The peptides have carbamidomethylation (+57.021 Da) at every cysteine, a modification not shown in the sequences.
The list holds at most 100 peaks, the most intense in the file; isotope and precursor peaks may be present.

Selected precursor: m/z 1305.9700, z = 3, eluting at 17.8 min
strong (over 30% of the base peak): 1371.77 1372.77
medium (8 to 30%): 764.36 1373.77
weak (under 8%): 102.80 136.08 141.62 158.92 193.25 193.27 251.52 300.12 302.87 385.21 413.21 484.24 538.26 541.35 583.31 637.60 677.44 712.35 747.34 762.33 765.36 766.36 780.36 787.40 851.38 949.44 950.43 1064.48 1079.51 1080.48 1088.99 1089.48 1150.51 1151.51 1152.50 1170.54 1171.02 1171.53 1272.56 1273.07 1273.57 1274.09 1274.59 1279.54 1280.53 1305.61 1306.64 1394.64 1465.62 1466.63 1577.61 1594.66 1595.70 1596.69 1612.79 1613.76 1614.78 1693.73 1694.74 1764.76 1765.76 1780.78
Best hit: TKNQVSLTCLVKGFYPSDIAVEWESNGQPENNYK
Assignment confidence: 90%
PTMs: only the fixed ones
Error: +2.5 ppm
Backbone bonds with an ion: 12 of 33
Observed mass: 3914.888 Da
Assignments: 764.36 = y6+ | 1465.62 = y12+ | 136.08 = imm. Y | 765.36 = y6+ M+1 | 1088.99 = y19++ | 1594.66 = y13+ | 1466.63 = y12+ M+1 | 300.12 = internal PSD | 1150.51 = y10+ | 1272.56 = y22++ | 1279.54 = y11+ | 1764.76 = y15+ | 1273.07 = y22++ M+1 | 1693.73 = y14+ | 1151.51 = y10+ M+1 | 1765.76 = y15+ M+1 | 949.44 = y8+ | 1694.74 = y14+ M+1 | 538.26 = y4+ | 1170.54 = y20++ | 484.24 = internal PSDIA | 1577.61 = y13-NH3+ | 1080.48 = y19-NH3++ | 1273.57 = y22++ M+2 | 747.34 = y6-NH3+ | 1152.50 = y10+ M+2 | 766.36 = y6+ M+2 | 583.31 = internal PSDIAV

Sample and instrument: Material from Homo sapiens was analysed. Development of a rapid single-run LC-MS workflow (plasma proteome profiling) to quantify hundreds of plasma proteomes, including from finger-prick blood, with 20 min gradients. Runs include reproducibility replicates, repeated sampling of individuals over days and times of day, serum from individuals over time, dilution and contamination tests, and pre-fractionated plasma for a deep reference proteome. Sample conditions: material: serum. Fragmentation mode: HCD.